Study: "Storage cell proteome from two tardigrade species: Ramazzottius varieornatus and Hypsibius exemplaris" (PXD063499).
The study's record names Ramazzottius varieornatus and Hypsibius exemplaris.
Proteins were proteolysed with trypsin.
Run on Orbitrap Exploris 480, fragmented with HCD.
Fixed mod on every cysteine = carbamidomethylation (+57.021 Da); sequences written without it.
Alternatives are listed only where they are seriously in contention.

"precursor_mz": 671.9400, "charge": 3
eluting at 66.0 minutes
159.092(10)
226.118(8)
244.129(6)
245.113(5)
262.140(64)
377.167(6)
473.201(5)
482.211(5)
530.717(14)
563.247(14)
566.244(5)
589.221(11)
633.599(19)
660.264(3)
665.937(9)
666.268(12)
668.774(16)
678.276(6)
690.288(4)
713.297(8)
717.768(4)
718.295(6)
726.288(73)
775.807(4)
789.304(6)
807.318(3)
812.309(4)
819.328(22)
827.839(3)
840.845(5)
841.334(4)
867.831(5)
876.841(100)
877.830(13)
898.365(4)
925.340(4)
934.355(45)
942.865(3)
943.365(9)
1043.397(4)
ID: DSDRDAERDFEDWDDK [99%]
Formula: C82H116N24O36 | Mass error: -0.1 ppm | Matched intensity: 87% | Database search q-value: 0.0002 | Measured neutral mass: 2012.798 Da | Order taken from the database: S2-D3, R4-D5
Identified fragments: 159.092 = immonium W, 244.129 = y2-H2O, 245.113 = y2-NH3, 262.140 = y2, 377.167 = y3, 473.201 = b8²⁺, 530.717 = b9²⁺, 563.247 = y4, 566.244 = y13³⁺, 589.221 = b5, 633.599 = y15³⁺, 660.264 = b6, 665.937 = p-H2O³⁺, 666.268 = p-NH3³⁺, 668.774 = b11²⁺, 678.276 = y5, 713.297 = y11²⁺, 717.768 = b12-NH3²⁺, 726.288 = b12²⁺, 789.304 = b7, 807.318 = y6, 819.328 = b13²⁺, 867.831 = b14-H2O²⁺, 876.841 = b14²⁺, 925.340 = b15-H2O²⁺, 934.355 = b15²⁺, 1043.397 = b9-NH3